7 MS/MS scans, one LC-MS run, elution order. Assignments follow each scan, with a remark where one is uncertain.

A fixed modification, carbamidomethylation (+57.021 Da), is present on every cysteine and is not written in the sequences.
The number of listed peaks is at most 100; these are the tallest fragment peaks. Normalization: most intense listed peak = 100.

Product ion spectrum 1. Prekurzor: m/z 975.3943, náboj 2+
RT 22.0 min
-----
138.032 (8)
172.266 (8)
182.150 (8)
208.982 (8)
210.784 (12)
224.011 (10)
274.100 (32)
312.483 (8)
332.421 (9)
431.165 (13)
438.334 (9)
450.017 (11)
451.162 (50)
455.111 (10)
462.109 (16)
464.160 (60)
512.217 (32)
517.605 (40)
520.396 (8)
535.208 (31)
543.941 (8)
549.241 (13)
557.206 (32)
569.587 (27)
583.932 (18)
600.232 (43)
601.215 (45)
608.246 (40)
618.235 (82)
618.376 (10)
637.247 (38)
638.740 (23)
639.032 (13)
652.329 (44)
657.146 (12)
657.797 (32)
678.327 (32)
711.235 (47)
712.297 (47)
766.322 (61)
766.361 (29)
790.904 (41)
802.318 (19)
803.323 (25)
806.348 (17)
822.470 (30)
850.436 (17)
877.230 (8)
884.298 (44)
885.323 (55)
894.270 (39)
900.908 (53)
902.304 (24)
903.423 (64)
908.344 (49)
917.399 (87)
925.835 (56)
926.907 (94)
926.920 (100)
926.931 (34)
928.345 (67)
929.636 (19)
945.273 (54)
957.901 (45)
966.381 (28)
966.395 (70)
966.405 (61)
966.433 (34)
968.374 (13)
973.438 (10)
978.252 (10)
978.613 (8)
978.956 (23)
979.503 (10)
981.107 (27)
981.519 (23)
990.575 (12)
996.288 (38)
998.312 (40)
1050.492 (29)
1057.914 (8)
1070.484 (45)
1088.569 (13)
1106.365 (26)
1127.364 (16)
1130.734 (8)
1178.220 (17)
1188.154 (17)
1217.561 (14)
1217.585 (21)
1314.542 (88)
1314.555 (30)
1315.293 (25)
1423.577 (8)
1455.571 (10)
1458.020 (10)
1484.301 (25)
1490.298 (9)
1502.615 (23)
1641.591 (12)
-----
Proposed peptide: SSSADSTPS[Phospho]PTSSLSSEDK
Conf.: 0.65
Also possible: SSSADST[Phospho]PSPTSSLSSEDK [0.05]; S[Phospho]SSADSTPSPTSSLSSEDK [0.05]
Observed mass: 1948.774 Da
What each peak is under the best match: y6 at 678.327, y10 at 1050.492, y12 at 1314.542, y14 at 1502.615, b7-H2O at 618.235, b9-H3PO4 at 802.318, precursor-H2O²⁺ at 966.395

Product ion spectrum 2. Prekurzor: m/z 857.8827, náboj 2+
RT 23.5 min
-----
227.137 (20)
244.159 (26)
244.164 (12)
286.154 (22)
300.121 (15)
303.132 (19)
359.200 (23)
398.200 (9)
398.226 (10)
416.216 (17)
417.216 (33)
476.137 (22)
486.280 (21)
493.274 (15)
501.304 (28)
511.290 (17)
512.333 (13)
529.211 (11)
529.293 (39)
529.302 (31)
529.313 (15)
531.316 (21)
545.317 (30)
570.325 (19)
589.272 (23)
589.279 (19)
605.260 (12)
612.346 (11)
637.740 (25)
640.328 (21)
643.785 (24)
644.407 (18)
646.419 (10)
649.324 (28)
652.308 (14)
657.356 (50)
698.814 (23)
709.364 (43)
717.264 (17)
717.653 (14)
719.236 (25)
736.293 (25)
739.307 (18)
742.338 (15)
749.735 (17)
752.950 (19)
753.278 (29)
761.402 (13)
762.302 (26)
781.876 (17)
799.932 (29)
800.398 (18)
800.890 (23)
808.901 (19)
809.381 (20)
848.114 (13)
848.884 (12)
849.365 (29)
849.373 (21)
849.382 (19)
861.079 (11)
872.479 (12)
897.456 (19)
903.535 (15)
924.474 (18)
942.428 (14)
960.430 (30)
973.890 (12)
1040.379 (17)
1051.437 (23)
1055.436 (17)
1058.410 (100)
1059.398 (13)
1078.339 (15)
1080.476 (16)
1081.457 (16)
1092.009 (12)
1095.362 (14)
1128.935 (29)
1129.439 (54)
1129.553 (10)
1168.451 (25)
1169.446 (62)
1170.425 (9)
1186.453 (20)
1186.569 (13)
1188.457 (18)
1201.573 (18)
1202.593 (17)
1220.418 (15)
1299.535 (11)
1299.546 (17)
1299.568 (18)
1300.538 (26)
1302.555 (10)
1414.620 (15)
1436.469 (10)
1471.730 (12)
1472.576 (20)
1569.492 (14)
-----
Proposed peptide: SGSALLQSQSS[Phospho]TEDPK
Conf.: 0.50
Also possible: SGSALLQSQS[Phospho]STEDPK [0.45]
Observed mass: 1713.751 Da
What each peak is under the best match: y2 at 244.164, y5 at 589.279, y9 at 1058.410, y10 at 1186.453, y11 at 1299.546, y13²⁺ at 742.338, b4 at 303.132, b5 at 416.216, b6 at 529.302, b7 at 657.356, y2-NH3 at 227.137, y9-H3PO4 at 960.430, y9-H2O at 1040.379, y10-H2O at 1168.451, y10-NH3 at 1169.446, y11-H3PO4 at 1201.573, b5-H2O at 398.200, b6-H2O at 511.290, b7-NH3 at 640.328, b12-H3PO4 at 1129.553, a6 at 501.304, precursor-H3PO4²⁺ at 808.901, precursor-H2O²⁺ at 848.884, precursor-NH3²⁺ at 849.365, precursor-H2O²⁺ 13C at 849.382, y11 13C at 1300.538

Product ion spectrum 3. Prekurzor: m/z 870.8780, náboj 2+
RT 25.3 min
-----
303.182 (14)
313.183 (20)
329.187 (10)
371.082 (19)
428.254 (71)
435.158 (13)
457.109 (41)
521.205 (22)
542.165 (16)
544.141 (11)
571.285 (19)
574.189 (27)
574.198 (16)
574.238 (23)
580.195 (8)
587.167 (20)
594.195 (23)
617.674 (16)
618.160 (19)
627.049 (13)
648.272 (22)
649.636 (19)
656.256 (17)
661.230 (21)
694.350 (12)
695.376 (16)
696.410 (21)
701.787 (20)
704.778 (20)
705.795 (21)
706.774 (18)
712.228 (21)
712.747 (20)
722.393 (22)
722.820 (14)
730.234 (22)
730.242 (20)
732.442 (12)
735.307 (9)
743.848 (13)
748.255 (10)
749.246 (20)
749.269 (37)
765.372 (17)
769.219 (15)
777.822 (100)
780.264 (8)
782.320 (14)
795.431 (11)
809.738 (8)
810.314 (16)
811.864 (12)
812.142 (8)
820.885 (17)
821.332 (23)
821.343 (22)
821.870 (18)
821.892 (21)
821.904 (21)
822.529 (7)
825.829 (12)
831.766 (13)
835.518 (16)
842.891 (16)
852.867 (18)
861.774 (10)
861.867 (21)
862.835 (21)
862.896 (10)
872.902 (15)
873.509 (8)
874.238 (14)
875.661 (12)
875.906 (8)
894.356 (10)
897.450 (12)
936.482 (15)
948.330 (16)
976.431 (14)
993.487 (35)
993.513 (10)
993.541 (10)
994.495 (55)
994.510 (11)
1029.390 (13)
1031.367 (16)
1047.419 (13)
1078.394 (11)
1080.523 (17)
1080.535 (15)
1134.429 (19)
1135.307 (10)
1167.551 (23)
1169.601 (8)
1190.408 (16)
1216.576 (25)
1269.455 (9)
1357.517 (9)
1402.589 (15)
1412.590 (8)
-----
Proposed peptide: VSSGY[Phospho]SSPTTSEMSIK
Conf.: 0.99
Molecular formula: C69H114N17O31PS | Matched intensity: 22% | Bonds covered: 8 of 15 | Observed mass: 1739.741 Da | Residues the ladder does not order: S3-G4, P8-T10, E12-K16
What each peak is: y6 at 694.350, y9 at 993.487, y10 at 1080.523, y11 at 1167.551, y12²⁺ at 705.795, y14²⁺ at 777.822, y15²⁺ at 821.343, b5 at 574.189, b6 at 661.230, b7 at 748.255, b10 at 1047.419, b11 at 1134.429, b7-H2O at 730.242, b10-H2O at 1029.390, precursor-H3PO4²⁺ at 821.892, precursor-H2O²⁺ at 861.867

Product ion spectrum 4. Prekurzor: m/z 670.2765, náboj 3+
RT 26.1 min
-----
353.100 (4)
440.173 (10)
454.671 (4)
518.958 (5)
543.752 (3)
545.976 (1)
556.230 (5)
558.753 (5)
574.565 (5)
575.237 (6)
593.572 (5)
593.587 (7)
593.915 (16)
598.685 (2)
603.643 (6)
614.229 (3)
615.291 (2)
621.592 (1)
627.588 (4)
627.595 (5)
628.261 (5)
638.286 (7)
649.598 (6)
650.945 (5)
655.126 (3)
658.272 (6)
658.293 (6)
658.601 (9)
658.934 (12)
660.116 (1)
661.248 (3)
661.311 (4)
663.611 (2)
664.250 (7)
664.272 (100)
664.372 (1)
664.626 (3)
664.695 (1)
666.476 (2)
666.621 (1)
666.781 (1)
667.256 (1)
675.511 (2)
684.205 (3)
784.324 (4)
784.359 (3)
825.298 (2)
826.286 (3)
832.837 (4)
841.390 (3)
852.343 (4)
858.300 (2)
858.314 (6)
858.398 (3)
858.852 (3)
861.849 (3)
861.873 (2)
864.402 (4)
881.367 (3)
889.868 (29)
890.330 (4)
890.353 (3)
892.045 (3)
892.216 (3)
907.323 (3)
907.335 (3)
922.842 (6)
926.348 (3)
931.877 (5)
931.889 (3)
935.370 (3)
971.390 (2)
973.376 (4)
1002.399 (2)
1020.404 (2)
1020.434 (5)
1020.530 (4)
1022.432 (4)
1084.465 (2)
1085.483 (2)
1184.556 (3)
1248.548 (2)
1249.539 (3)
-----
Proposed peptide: ETGGTY[Phospho]HVILDESHY[Phospho]K
Conf.: 0.85
Also possible: ETGGTY[Phospho]HVILDES[Phospho]HYK [0.05]
Molecular formula: C82H123N21O34P2 | Matched intensity: 40% | Bonds covered: 8 of 15 | Observed mass: 2007.808 Da | Residues the ladder does not order: E1-T2, T5-H7, D11-E12, S13-K16
What each peak is under the best match: y4 at 614.229, y6 at 858.300, y7 at 971.390, y8 at 1084.465, y12²⁺ at 832.837, y13³⁺ at 574.565, y14²⁺ at 889.868, y14³⁺ at 593.572, b7 at 826.286, y13-H2O²⁺ at 852.343, y15-NH3²⁺ at 931.877, b8-H2O at 907.335, b9-H2O at 1020.404, b11-H2O at 1248.548, b15-H2O²⁺ at 922.842, precursor-H2O³⁺ at 664.272

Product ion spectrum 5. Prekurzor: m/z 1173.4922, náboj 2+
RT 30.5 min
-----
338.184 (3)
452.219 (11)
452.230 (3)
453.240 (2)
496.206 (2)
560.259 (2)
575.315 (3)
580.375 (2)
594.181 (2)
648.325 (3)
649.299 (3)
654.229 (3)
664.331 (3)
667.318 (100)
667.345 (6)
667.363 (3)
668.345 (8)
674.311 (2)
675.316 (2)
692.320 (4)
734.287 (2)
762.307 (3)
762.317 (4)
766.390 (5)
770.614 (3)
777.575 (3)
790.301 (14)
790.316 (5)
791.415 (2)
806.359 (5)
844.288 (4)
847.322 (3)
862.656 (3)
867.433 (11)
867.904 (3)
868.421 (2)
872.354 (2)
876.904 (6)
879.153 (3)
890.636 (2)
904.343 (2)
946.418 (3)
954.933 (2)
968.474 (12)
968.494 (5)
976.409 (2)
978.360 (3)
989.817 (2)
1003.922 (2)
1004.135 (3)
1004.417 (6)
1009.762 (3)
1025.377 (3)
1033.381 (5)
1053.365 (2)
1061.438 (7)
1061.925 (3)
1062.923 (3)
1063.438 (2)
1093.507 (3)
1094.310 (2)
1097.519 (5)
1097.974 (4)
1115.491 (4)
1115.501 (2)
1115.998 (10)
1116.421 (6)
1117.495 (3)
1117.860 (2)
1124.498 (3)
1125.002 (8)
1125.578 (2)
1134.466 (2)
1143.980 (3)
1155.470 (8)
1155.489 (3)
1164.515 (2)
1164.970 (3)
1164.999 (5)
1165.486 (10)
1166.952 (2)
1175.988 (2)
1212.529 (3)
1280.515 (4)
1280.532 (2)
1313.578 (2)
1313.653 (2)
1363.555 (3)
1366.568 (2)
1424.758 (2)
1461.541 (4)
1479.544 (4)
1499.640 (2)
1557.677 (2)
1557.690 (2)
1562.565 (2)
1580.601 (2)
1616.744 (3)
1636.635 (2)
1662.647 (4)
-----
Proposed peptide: [Gln->pyro-Glu]-QIDSS[Phospho]PVGGETDETTVSQNYR
Conf.: 0.85
Also possible: [Gln->pyro-Glu]-QIDS[Phospho]SPVGGETDETTVSQNYR [0.15]
Molecular formula: C93H145N26O43P | Matched intensity: 52% | Bonds covered: 15 of 20 | Observed mass: 2344.970 Da | Residues the ladder does not order: Q1-I2, S4-S5, P6-V7, S17-Q18, Y20-R21
What each peak is under the best match: y2 at 338.184, y3 at 452.230, y5 at 667.318, y6 at 766.390, y7 at 867.433, y8 at 968.474, y9 at 1097.519, y10 at 1212.529, y11 at 1313.578, y13 at 1499.640, y16²⁺ at 876.904, y18²⁺ at 1003.922, y19²⁺ at 1061.438, b5 at 594.181, b7 at 790.301, b8 at 847.322, b9 at 904.343, b10 at 1033.381, b14 at 1479.544, b15 at 1580.601, y5-H2O at 649.299, y16-H2O²⁺ at 867.904, y18-H3PO4²⁺ at 954.933, b5-H3PO4 at 496.206, b7-H3PO4 at 692.320, b9-H3PO4 at 806.359, b11-H2O at 1116.421, b13-H3PO4 at 1280.532, b14-H2O at 1461.541, b15-H2O at 1562.565, b16-NH3 at 1662.647, a7 at 762.307, precursor-H3PO4²⁺ at 1124.498, precursor-NH3²⁺ at 1164.970

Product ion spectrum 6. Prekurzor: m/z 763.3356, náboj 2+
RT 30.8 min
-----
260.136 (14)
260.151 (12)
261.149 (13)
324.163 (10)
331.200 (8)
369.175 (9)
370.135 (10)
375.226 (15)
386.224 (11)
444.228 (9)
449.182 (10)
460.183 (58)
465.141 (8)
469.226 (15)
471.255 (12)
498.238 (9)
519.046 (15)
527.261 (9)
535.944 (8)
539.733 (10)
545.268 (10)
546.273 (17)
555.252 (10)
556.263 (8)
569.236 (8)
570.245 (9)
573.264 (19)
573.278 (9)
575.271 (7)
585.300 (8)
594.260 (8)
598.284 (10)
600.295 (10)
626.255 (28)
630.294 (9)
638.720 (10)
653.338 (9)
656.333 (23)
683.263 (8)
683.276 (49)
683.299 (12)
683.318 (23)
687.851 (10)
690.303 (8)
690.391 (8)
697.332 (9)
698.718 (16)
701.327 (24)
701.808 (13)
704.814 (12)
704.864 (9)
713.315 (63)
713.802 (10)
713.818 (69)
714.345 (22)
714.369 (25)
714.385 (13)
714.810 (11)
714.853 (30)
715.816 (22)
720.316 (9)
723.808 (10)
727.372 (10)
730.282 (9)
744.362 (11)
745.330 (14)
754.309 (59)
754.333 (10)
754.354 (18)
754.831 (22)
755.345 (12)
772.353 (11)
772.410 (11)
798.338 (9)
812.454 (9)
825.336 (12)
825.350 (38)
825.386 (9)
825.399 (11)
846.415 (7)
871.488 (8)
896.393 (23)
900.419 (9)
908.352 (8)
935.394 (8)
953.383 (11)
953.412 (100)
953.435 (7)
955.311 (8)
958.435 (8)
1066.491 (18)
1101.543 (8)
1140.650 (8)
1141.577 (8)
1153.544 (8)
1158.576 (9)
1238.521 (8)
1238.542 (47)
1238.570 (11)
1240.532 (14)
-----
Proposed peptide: TWGDLGAAAGGGT[Phospho]PSK
Conf.: 0.80
Also possible: TWGDLGAAAGGGTPS[Phospho]K [0.20]
Observed mass: 1524.657 Da
What each peak is under the best match: y3 at 331.200, y5 at 569.236, y6 at 626.255, y7 at 683.276, y8 at 754.309, y9 at 825.350, y10 at 896.393, y11 at 953.412, y12 at 1066.491, y14 at 1238.542, b4 at 460.183, b5 at 573.264, b6 at 630.294, b7 at 701.327, b8 at 772.353, b10 at 900.419, y5-H3PO4 at 471.255, y7-H3PO4 at 585.300, y8-H3PO4 at 656.333, y9-H3PO4 at 727.372, y11-H2O at 935.394, b5-H2O at 555.252, b7-H2O at 683.318, b8-H2O at 754.354, b9-H2O at 825.386, a2 at 260.136, a5 at 545.268, a8 at 744.362, precursor-H3PO4²⁺ at 714.345, precursor-H2O²⁺ at 754.333, precursor-NH3²⁺ at 754.831

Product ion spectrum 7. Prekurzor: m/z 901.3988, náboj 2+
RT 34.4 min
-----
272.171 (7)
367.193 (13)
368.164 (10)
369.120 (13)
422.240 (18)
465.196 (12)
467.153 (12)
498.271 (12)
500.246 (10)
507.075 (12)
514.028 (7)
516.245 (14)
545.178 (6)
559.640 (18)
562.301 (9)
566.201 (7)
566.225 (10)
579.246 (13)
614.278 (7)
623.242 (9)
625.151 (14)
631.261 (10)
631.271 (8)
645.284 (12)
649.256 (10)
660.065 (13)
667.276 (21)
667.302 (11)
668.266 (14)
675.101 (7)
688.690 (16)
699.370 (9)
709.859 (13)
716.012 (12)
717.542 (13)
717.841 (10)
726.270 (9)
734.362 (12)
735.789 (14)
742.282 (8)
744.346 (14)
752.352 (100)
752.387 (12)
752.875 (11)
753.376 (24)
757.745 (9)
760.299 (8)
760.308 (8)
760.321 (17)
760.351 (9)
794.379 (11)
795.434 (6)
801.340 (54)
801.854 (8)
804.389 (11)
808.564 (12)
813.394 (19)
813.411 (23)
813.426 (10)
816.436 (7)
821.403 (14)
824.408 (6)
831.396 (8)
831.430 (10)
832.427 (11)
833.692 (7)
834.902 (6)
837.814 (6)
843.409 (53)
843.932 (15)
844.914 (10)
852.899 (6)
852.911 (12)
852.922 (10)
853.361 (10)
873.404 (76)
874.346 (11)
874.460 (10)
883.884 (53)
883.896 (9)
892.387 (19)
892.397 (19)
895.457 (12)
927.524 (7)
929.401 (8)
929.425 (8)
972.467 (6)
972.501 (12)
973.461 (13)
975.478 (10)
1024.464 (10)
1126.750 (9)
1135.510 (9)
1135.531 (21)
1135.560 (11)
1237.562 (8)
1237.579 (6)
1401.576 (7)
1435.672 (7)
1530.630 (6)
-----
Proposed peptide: VTS[Phospho]PTTYVLDEDEPR
Conf.: 0.90
Molecular formula: C74H117N18O32P | Matched intensity: 31% | Bonds covered: 11 of 14 | Observed mass: 1800.783 Da | Residues the ladder does not order: V1-T2, P4-T5, P14-R15
What each peak is: y2 at 272.171, y4 at 516.245, y5 at 645.284, y6 at 760.308, y7 at 873.404, y8 at 972.467, y9 at 1135.531, y12²⁺ at 717.841, y13²⁺ at 801.340, b5 at 566.225, b6 at 667.276, b8 at 929.401, b12 at 1401.576, b13 at 1530.630, y13-H3PO4²⁺ at 752.352, b4-H3PO4 at 367.193, b6-H2O at 649.256, b8-H3PO4 at 831.430, b9-H2O at 1024.464, precursor-H2O²⁺ at 892.397, int(TS[Phospho]PT) at 467.153

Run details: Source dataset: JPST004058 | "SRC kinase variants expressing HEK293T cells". Organism of origin: Homo sapiens. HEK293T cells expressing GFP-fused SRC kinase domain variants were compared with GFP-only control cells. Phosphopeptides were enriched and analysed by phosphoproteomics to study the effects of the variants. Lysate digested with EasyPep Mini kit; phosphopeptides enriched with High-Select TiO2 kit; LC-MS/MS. Recorded for this sample: strain: HEK293T; material: cell lysate; extract: TiO2 phosphopeptide enrichment. Digestion protease: trypsin.